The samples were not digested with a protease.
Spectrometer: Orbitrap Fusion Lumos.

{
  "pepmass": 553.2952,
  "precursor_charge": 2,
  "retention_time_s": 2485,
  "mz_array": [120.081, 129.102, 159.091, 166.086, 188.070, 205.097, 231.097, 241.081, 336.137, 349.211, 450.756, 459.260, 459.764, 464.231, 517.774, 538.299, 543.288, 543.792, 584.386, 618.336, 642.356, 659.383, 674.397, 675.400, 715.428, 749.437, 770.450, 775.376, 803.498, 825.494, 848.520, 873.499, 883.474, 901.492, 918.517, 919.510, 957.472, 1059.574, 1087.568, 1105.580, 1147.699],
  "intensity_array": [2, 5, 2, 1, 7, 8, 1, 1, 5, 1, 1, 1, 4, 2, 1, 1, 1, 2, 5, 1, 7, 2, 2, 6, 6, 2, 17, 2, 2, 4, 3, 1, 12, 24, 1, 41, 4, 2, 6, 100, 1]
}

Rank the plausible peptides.
ADSRIVKMW - confident

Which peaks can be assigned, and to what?
W immonium: 159.091
y1: 205.097
y2: 336.137
y3: 464.231
y8++: 517.774
b5: 543.288
b6: 642.356
b7: 770.450
a8: 873.499
b8-H2O: 883.474
b8: 901.492
y7: 919.510
parent: 1105.580

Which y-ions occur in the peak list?
y1, y2, y3, y7 and y8.